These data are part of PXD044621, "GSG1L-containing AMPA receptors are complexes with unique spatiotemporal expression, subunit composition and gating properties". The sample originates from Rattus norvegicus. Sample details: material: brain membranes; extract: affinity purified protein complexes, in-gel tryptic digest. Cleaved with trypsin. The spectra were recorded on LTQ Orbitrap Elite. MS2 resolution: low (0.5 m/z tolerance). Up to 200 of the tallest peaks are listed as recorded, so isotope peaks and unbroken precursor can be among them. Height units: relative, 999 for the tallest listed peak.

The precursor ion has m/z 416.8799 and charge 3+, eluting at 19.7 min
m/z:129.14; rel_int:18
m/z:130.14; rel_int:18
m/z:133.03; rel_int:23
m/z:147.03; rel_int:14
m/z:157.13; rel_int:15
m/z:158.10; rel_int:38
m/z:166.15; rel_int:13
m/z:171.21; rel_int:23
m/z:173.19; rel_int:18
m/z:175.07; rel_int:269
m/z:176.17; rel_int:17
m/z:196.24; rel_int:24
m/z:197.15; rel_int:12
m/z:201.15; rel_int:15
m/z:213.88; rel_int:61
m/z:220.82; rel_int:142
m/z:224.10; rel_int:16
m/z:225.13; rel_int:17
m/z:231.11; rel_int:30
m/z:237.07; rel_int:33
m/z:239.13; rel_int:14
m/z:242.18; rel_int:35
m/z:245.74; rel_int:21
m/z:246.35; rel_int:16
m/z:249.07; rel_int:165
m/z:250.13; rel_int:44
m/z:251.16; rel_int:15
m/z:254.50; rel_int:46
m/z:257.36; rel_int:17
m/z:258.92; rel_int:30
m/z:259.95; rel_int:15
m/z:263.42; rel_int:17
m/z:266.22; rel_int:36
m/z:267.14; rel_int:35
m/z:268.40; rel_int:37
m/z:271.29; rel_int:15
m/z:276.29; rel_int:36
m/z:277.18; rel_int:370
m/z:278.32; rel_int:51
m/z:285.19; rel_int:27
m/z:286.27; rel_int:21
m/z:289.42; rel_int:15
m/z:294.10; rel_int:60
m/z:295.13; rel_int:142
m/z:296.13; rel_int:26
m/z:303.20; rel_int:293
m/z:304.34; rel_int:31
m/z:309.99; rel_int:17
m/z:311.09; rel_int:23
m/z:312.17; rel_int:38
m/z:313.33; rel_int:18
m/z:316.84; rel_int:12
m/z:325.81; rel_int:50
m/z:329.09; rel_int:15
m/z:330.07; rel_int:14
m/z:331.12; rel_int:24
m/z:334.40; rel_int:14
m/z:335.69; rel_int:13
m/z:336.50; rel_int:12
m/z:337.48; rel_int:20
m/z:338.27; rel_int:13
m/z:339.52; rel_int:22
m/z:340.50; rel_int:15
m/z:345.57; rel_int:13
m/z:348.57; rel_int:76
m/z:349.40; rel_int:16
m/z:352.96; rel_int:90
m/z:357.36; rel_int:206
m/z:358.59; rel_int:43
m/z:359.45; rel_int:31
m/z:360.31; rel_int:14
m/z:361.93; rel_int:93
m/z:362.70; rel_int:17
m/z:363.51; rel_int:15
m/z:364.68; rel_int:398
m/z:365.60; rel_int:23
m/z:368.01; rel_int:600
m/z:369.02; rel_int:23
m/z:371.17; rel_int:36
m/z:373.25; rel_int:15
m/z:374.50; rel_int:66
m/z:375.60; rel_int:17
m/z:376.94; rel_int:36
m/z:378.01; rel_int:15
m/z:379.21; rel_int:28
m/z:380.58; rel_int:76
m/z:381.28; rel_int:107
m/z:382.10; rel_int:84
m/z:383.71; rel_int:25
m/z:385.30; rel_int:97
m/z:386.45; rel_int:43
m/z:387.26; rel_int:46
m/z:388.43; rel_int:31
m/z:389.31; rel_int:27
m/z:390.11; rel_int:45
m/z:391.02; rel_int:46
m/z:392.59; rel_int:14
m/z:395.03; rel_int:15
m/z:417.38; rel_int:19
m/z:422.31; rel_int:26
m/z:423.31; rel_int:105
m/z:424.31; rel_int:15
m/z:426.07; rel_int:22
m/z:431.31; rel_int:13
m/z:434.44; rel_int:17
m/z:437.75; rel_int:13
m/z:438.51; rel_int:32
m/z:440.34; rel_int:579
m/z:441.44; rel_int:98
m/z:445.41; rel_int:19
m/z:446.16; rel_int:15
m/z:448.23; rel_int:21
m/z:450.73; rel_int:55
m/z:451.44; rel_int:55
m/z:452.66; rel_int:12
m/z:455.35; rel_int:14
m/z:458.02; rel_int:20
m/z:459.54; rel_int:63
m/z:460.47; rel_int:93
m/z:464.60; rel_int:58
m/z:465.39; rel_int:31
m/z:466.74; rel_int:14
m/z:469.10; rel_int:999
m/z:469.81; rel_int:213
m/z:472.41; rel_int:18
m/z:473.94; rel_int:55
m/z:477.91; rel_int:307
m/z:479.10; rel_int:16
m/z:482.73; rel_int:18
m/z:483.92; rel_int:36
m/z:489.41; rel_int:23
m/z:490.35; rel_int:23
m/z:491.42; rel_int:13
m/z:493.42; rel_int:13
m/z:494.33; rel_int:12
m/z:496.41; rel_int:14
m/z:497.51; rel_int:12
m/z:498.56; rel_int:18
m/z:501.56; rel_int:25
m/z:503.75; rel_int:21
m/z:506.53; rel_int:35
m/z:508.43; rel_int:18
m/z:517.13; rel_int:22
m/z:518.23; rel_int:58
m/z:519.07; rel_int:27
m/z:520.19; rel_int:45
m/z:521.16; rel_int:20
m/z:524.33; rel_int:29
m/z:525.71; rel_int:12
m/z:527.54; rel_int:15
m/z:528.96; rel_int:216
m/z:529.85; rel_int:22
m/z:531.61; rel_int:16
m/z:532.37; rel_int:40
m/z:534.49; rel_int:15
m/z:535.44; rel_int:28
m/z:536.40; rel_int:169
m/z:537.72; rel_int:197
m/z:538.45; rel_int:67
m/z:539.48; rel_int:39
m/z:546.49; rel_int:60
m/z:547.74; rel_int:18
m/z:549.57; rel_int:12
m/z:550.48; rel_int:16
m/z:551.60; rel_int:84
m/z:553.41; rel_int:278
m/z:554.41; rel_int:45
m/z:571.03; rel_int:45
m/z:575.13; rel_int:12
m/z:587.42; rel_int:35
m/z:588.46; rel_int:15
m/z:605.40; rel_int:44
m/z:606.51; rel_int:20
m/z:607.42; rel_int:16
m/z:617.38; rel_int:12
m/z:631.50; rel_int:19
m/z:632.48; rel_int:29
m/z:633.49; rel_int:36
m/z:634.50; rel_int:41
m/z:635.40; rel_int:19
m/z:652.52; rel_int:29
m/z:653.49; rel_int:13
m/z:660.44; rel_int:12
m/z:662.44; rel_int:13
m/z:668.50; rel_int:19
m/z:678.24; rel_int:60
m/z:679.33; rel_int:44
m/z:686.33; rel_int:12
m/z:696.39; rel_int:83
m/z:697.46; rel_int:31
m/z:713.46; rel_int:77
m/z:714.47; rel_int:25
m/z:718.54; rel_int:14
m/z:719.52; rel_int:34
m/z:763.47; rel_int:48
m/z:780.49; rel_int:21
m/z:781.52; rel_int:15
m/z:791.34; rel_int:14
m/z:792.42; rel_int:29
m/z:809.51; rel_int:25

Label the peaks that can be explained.
y1 = 175.07, y2 = 303.20, y3 = 440.34, y3^2 = 220.82, y4 = 553.41, y5 = 713.46, y5^2 = 357.36, y7^2 = 477.91, y8^3 = 364.68, b2 = 295.13, b5 = 696.39, b8^2 = 537.72, b8-18^2 = 528.96, y4^2 or b2-18 = 277.18, b3 or y3-17 = 423.31, b4 or y4-17 = 536.40, y3+i = 441.44, y4+i = 554.41, b5+i = 697.46, y5+i = 714.47

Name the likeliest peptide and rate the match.
1) [+27.9949]-EHQIC[+57.0215]IHKR: fairly confident